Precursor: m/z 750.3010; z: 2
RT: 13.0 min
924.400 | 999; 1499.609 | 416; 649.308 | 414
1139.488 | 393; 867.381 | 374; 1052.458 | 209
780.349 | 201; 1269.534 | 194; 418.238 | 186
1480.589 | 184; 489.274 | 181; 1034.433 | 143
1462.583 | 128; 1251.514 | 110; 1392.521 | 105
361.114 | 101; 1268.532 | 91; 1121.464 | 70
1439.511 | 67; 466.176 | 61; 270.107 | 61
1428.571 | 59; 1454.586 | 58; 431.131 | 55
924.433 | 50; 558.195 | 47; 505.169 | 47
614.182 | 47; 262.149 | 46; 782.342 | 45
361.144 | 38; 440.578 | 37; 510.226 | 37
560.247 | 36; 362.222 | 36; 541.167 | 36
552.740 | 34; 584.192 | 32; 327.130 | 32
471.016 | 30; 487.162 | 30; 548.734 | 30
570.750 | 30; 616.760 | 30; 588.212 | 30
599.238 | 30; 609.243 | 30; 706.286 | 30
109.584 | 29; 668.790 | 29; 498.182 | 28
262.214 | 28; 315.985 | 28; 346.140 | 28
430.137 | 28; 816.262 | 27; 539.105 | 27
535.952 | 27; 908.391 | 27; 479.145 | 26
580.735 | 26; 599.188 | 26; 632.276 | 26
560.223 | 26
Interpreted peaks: 262.15 y2, 361.11 b3, 418.24 y4, 430.14 b4-H2O, 489.27 y5, 505.17 internal-C(+57.02)ESQ, 558.20 b5-H2O, 632.28 y6-NH3, 649.31 y6, 780.35 y7, 867.38 y8, 924.40 y9, 1034.43 y10-H2O, 1052.46 y10, 1121.46 y11-H2O, 1139.49 y11, 1251.51 y12-NH3, 1268.53 y12, 1428.57 y13, 1499.61 precursor
Proposed peptides: {"AC(+57.02)ESQGSMC(+57.02)AGVSR": "99%"}
Mods: carbamidomethylation on C2 and carbamidomethylation on C9 | Elemental formula: C55H94N20O23S3 | Calculated monoisotopic mass: 1498.5963 Da | Precursor error: -5.9 ppm | Measured neutral mass: 1498.587 Da

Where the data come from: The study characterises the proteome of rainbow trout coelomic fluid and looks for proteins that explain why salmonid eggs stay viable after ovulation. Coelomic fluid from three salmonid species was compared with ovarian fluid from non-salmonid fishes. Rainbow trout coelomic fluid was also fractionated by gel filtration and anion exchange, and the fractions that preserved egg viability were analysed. Protein cleavage by trypsin. Data acquired on timsTOF Pro.